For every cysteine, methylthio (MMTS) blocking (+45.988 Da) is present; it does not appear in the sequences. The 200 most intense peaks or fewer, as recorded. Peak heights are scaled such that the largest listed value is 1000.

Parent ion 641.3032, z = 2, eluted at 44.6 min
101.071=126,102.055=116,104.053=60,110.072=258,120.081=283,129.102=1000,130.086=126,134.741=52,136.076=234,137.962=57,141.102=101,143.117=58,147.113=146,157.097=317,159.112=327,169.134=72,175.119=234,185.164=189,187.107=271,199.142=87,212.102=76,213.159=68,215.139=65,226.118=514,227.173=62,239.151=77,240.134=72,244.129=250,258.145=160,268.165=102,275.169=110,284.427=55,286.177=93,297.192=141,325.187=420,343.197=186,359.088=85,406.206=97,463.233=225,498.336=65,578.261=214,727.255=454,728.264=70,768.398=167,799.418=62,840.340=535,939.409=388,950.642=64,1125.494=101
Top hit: GVSVVICN(+0.98)GMQK [99%]
Calculated monoisotopic mass: 1280.5927 Da
Bond coverage: 9 of 11
Species: Diaphorina citri
Measured neutral mass: 1280.592 Da
Residues the ladder does not order: G1-V2, G9-M10
Explained peaks: y1+ (147.113), y2+ (275.169), y4+ (463.233), y5+ (578.261), y6+ (727.255), y7+ (840.340), y8+ (939.409), b2+ (157.097), b3+ (244.129), b4+ (343.197), y1-NH3+ (130.086), y2-NH3+ (258.145), b3-H2O+ (226.118), b4-H2O+ (325.187), a2+ (129.102), int. VS-CO (159.112), int. VI-CO (185.164), int. VS (187.107), int. VV (199.142), int. VI (213.159), int. VSV-H2O (268.165), int. VSV (286.177), imm. Q (101.071), imm. M (104.053), y6+ isotope (728.264)

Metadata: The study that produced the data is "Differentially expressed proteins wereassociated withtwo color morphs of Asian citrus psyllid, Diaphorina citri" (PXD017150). The sample derives from Diaphorina citri. The protease here was trypsin. Acquisition instrument: Q Exactive.